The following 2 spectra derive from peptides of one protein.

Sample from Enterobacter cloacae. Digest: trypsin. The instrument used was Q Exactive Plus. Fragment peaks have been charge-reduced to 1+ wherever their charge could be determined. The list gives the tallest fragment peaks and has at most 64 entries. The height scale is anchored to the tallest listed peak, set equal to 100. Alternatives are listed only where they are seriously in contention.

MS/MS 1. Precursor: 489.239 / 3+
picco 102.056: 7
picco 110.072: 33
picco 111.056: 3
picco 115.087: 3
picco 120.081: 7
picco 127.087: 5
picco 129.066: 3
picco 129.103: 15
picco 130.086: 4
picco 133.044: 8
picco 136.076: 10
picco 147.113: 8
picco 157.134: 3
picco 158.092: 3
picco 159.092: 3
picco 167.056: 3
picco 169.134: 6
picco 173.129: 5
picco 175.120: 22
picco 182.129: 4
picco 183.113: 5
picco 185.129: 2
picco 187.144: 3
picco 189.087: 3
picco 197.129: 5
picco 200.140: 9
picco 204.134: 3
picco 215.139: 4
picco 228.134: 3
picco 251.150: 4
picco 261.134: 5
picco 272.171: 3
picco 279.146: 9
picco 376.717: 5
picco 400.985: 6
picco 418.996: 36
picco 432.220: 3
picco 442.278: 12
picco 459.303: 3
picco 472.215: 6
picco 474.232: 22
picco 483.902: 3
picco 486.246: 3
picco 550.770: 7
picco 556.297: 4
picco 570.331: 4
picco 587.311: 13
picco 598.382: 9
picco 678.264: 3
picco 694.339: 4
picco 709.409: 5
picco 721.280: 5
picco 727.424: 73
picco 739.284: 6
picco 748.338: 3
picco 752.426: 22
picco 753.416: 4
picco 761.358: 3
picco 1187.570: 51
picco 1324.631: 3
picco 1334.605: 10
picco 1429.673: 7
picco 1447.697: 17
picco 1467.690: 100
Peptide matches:
#1 (+27.99)-IHSEEDERPIGR [85%]
Fragment annotation:
175.120 y1
442.278 y4
598.382 y5
727.424 y6
486.246 y8++
550.770 y9++
1187.570 y10
1324.631 y11
279.146 b2
739.284 b6
158.092 y1-NH3
709.409 y6-H2O
261.134 b2-H2O
721.280 b6-H2O
251.150 a2
102.056 imm(E)
110.072 imm(H)

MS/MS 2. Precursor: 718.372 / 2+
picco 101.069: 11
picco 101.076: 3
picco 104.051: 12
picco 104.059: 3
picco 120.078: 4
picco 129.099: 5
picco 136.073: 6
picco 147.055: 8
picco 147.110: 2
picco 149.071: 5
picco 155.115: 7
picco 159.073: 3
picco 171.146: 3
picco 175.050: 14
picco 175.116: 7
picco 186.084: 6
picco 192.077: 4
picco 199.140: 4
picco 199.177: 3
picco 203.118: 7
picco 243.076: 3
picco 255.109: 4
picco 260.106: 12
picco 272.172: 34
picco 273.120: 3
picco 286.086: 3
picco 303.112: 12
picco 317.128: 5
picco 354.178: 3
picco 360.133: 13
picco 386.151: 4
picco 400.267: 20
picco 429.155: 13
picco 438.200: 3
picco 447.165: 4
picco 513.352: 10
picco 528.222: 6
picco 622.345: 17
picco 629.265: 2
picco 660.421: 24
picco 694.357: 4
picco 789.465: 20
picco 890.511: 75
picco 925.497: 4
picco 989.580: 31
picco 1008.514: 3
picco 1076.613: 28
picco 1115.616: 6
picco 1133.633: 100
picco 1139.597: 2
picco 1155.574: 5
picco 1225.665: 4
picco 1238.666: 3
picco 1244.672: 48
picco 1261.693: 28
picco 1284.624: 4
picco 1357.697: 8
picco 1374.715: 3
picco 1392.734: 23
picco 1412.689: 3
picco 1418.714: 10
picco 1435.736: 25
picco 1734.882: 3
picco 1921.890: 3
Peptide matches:
#1 (+43.01)-MQGSVTEFLKPR [90%]
Fragment annotation:
272.172 y2
400.267 y3
513.352 y4
660.421 y5
789.465 y6
890.511 y7
989.580 y8
1076.613 y9
1133.633 y10
1261.693 y11
303.112 b2
360.133 b3
447.165 b4
1115.616 y10-H2O
1244.672 y11-NH3
622.345 y11-H2O++
286.086 b2-NH3
429.155 b4-H2O
528.222 b5-H2O
1435.736 parent
255.109 QGS-H2O internal
273.120 QGS internal

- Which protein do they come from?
  DNA-directed RNA polymerase subunit alpha (rpoA, A0A094ZRS5).

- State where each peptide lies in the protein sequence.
  MQGSVTEFLKPR (1-12), IHSEEDERPIGR (159-170).

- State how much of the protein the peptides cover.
  The sequence coverage is 24 of 329 residues, equal to 7%.